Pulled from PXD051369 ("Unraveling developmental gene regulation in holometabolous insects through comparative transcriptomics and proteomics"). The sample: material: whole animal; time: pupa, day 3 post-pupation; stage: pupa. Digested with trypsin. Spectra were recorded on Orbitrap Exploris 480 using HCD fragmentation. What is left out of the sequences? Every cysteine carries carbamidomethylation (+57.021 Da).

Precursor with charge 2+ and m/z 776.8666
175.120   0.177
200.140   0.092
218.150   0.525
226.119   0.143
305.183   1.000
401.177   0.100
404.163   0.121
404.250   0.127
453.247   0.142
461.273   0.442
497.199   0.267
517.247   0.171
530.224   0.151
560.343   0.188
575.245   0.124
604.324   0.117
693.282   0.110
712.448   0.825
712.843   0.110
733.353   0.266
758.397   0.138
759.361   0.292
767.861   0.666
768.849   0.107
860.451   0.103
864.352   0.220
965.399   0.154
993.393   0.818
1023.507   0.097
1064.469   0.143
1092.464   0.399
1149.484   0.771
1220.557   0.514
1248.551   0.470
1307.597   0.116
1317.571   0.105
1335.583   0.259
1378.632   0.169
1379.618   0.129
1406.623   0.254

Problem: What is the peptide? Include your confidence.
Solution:
1. ERDEYGNEVGVSAK (confidence 95%)

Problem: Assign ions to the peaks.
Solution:
200.140: y2-18
218.150: y2
305.183: y3
401.177: b3
404.250: y4
461.273: y5
497.199: b8^2+
530.224: b4
560.343: y6
575.245: b10^2+
693.282: b5
767.861: p-18^2+
860.451: y9
864.352: b7
965.399: a8
993.393: b8
1023.507: y10
1064.469: a9
1092.464: b9
1149.484: b10
1220.557: a11
1248.551: b11
1307.597: a12
1317.571: b12-18
1335.583: b12
1378.632: a13
1406.623: b13

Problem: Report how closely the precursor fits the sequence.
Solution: The error is +1.4 ppm, given a calculated m/z of 776.8655.

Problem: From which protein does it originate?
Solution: Nuclear protein localization protein 4 homolog (A0A8R2R1P2), residues 482 to 495; it is shared, with other genes numbering 6.